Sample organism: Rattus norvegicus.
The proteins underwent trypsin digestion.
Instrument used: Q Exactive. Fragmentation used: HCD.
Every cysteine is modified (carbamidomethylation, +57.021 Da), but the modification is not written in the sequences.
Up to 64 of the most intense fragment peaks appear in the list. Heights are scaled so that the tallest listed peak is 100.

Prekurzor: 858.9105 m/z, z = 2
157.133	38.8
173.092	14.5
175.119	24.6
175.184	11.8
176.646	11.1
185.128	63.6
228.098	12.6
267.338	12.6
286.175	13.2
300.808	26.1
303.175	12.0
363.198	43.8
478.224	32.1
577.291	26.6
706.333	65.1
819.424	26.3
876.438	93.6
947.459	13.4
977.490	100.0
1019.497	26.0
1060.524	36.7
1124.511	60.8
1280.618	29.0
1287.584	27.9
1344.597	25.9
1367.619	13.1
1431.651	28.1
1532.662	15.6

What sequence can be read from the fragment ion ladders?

The precursor at m/z 858.9105, charge 2+, has a neutral mass of 1715.806 Da.

y-ion series, C-terminus onward, starting at 19.018 (water plus a proton):
y1 175.119: +156.101 = R
y3 363.198: +188.079 = a gap consistent with G + M, or S + T
y4 478.224: +115.026 = D
y5 577.291: +99.067 = V
y6 706.333: +129.042 = E
y7 819.424: +113.091 = L/I
y8 876.438: +57.014 = G
y9 977.490: +101.052 = T
y10 1124.511: +147.021 = M(+15.99)
y11 1287.584: +163.073 = Y
y12 1344.597: +57.013 = G
y14 1532.662: +188.065 = a gap consistent with G + M, or S + T
What remains between the final y ion and the whole peptide (MH+)? 184.15 = a gap, not read here

b series, N-terminal end first, starting from the mass of a proton (1.007):
b2 185.128: +184.121 = a gap consistent with A + L/I
b3 286.175: +101.047 = T

From b 286.175, y 1344.597 and the neutral mass: 87.05 = S

From these steps alone: {184.121}TSGYM[Oxidation]TGLEVD{188.079}R. I and L are not distinguished.

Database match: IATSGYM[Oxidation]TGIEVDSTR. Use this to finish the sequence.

Gap 184.121 -> IA (184.121)
Gap 188.079 -> ST (188.080)
The whole peptide comes to 1715.804 Da, against 1715.806 measured.

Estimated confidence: very strong, 99%
Peak assignments: 157.13 (a2), 173.09 (int AT), 175.12 (y1), 185.13 (b2), 286.18 (b3), 363.20 (y3), 478.22 (y4), 577.29 (y5), 706.33 (y6), 819.42 (y7), 876.44 (y8), 977.49 (y9), 1060.52 (y10-CH4SO), 1124.51 (y10), 1287.58 (y11), 1344.60 (y12), 1431.65 (y13), 1532.66 (y14)